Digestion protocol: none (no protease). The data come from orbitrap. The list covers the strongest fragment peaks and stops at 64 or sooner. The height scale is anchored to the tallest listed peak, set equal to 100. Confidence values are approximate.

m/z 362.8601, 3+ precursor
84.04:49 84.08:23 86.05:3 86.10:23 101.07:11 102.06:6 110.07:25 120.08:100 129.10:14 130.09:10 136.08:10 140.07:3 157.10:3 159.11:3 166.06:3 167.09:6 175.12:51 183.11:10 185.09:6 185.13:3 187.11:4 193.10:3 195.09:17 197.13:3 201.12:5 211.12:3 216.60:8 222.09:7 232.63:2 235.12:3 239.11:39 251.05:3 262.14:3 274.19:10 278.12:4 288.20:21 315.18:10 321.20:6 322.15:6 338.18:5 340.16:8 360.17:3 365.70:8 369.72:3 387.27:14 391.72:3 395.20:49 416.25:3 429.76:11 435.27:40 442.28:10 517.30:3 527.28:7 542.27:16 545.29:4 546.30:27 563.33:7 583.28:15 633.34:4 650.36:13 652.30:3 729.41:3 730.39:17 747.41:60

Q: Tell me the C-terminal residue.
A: Arginine (R)

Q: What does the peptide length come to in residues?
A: Length: 9 residues.

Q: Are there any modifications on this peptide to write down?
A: Modifications to report: none.

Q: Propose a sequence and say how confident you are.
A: TTHPSQFLR
Posterior probability: 99%
Could also be: none close

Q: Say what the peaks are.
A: 120.08 is imm(F); 747.41 is y_6; 175.12 is y_1; 84.04 is imm(Q-NH3); 435.27 is y_3; 239.11 is int. TH; 546.30 is y_4-NH3; 110.07 is imm(H); 86.10 is imm(L/I); 288.20 is y_2; 730.39 is y_6-NH3; 650.36 is y_5; 101.07 is imm(Q); 365.70 is y_6-NH3++; 340.16 is b_3; 563.33 is y_4; 322.15 is b_3-H2O; 185.09 is b_2-H2O; 633.34 is y_5-NH3; 211.12 is int. TH-CO; 235.12 is int. HP; 729.41 is y_6-H2O; 652.30 is b_6

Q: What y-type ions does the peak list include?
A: y1, y2, y3, y4, y5 and y6.

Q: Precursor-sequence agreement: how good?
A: We calculate m/z 362.8612, so the error is -3.1 ppm.